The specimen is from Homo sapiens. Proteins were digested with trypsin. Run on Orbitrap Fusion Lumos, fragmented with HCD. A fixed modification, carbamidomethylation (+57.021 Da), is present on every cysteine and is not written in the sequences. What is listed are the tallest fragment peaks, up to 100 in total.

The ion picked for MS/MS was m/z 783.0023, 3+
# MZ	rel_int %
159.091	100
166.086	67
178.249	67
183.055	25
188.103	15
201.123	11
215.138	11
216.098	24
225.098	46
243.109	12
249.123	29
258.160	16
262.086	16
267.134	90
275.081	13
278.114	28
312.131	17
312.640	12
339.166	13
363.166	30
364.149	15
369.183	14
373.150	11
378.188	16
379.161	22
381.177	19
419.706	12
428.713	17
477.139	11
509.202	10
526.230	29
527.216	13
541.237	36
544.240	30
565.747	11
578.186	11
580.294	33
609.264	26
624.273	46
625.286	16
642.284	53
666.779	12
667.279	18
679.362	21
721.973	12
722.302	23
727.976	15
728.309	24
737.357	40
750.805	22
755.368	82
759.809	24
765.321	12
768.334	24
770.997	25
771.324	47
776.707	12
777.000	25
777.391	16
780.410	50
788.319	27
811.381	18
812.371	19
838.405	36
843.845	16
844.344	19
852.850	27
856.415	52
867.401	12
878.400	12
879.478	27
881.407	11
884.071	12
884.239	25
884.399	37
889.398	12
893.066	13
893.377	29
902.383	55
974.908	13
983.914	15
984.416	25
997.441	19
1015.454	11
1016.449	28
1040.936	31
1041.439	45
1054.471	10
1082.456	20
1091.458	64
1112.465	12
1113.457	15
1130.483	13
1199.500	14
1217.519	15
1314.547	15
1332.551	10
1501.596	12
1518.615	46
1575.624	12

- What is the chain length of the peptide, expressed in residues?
  20 residues in total.

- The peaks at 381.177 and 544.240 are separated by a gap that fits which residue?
  They sit 163.063 apart, and that matches tyrosine (Y) (residue mass 163.063).

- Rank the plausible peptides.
  SHSTQTLTCNSDGEWVYNTF
Match probability: 99%

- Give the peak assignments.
  159.091	Imm-W
166.086	y1
188.103	int(NT-CO)
215.138	int(TL)
216.098	int(NT)
225.098	b2
249.123	y2-H2O
262.086	int(TC)
267.134	y2
275.081	int(CN)
278.114	int(YN)
312.131	b3
312.640	b6-H2O²⁺
363.166	y3-H2O
364.149	y3-NH3
369.183	b7-H2O²⁺
373.150	int(GEW)
378.188	b7²⁺
379.161	int(YNT)
381.177	y3
419.706	b8-H2O²⁺
428.713	b8²⁺
477.139	int(CNSD)
526.230	y4-H2O
527.216	y4-NH3
541.237	b5
544.240	y4
565.747	b10²⁺
609.264	b11²⁺
624.273	b6-H2O
642.284	b6
666.779	b12²⁺
667.279	b12²⁺ iso1
737.357	b7-H2O
750.805	b14-H2O²⁺
755.368	b7
759.809	b14²⁺
777.000	parent-H2O³⁺
811.381	y6-H2O
838.405	b8-H2O
843.845	b15-H2O²⁺
844.344	b15-NH3²⁺
852.850	b15²⁺
856.415	b8
893.377	b16-H2O²⁺
902.383	b16²⁺
974.908	b17-H2O²⁺
983.914	b17²⁺
984.416	b17²⁺ iso1
997.441	y8-H2O
1015.454	y8
1016.449	b9
1040.936	b18²⁺
1041.439	b18²⁺ iso1
1082.456	b19-H2O²⁺
1091.458	b19²⁺
1113.457	b10-NH3
1130.483	b10
1199.500	b11-H2O
1217.519	b11
1314.547	b12-H2O
1332.551	b12
1501.596	b14-NH3
1518.615	b14